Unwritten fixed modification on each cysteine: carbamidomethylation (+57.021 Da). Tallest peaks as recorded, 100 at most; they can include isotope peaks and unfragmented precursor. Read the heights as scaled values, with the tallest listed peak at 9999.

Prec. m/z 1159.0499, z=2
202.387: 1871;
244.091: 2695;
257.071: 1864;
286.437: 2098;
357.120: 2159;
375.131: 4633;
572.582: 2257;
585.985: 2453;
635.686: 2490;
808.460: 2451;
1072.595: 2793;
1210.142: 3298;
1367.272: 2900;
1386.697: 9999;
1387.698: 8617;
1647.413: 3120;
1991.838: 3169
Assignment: ENMVITNEPGCYFNQFLIK, tentative, 60%
Measured neutral mass: 2316.085 Da
Fragment matches: 1386.70 y11, 1387.70 y11 M+1, 375.13 b3, 1072.60 y8, 244.09 b2, 357.12 b3-H2O

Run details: Sample species: Saccharomyces cerevisiae. Recorded for this sample: strain: S288c (ATCC 204508); material: tryptic digest of whole cells with spiked-in protein digests; spike-in mixture: sample 1. Protein cleavage by trypsin. Mass spectrometer Q Exactive, fragmentation HCD.